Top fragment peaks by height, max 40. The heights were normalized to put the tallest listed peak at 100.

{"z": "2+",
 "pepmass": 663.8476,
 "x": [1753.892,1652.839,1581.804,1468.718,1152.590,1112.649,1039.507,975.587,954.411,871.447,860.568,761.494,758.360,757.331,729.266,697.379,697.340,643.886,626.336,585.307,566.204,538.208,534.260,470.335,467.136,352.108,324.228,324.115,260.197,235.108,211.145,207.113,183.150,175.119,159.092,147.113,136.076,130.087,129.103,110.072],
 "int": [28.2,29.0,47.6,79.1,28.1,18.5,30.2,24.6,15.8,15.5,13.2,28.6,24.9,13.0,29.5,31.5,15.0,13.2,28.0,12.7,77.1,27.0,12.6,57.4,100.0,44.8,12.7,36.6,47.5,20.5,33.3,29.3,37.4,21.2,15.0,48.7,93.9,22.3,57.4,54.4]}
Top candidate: C[Pyro-carbamidomethyl]AHDVYKPILK (confidence 75%)
Measured neutral mass: 1325.681 Da
Labelled peaks: 467.14 b(4); 136.08 Imm-Y; 566.20 b(5); 129.10 y(1)-H2O; 470.34 y(4); 110.07 Imm-H; 147.11 y(1); 260.20 y(2); 352.11 b(3); 183.15 internal-PI-CO; 324.12 a(3); 211.15 internal-PI; 729.27 b(6); 761.49 y(6); 538.21 a(5); 975.59 y(8); 130.09 y(1)-NH3; 1112.65 y(9); 954.41 b(8); 860.57 y(7); 324.23 internal-PIL

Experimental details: Sampled organism(s): Sordaria macrospora. Sample conditions: material: mycelium; medium: Sordaria Westergaard's medium with 50 nM biotin and 40 mg/L arginine; time: 4 days growth; treatment: biotin boost 10 µM, 30 min; extract: biotin affinity purification (Strep-Tactin). Peptides were generated by digestion with trypsin. Instrument | Q Exactive HF. The software merged each recognised isotope cluster into one peak at charge 1.